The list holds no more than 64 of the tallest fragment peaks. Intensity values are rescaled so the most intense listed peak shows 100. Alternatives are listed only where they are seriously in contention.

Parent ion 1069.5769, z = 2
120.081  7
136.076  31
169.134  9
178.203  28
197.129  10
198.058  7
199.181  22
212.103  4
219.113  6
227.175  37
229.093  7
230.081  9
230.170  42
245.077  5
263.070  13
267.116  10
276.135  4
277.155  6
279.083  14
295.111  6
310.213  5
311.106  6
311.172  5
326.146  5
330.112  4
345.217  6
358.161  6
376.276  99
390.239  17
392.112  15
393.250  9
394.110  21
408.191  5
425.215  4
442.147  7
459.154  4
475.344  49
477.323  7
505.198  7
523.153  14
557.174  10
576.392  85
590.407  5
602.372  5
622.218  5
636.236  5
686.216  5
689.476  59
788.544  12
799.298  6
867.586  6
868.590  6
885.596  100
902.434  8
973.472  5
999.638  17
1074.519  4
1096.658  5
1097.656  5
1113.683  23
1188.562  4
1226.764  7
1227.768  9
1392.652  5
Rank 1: ILYMM(+15.99)DEINNPVLTVK(+229.16)
Chance of being right: 65%
Also possible: ILYM(+15.99)MDEINNPVLTVK(+229.16) (prob. 30%)
The doubt is over which residue is modified.
Assigned peaks for the first candidate:
imm Y	136.08
int(PV-CO)	169.13
int(PV)	197.13
a2	199.18
int(NP)	212.10
b2	227.18
int(NN)	229.09
cleaved tag	230.17
int(DE)	245.08
int(M(+15.99)D)	263.07
int(YM-CO)	267.12
int(LY)	277.16
int(MM(+15.99))	279.08
int(YM)	295.11
int(PVL)	310.21
int(NPV)	311.17
int(NNP)	326.15
int(DEI)	358.16
y1	376.28
b3	390.24
int(M(+15.99)DE)	392.11
int(MM(+15.99)D)	394.11
int(NNPV)	425.22
int(YMM(+15.99))	442.15
y2	475.34
int(M(+15.99)DEI)	505.20
int(MM(+15.99)DE)	523.15
int(YMM(+15.99)D)	557.17
y3	576.39
y4	689.48
y5	788.54
y6-H2O	867.59
y6-H2O 13C	868.59
y6	885.60
y7	999.64
y8-NH3	1096.66
y8-NH3 13C	1097.66
y8	1113.68
y9	1226.76
y9 13C	1227.77

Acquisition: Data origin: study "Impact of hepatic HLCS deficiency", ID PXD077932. The sample was taken from Mus musculus. The sample: run type: fraction series; material: liver; genotype: Hlcs floxed; time: 24 h fasted; tmt mix: eGFP-injected control and iCre-injected Hlcs liver knockout; fraction: 4. Proteins were digested with trypsin. Instrument used: Orbitrap Fusion Lumos. Fragmentation used: HCD.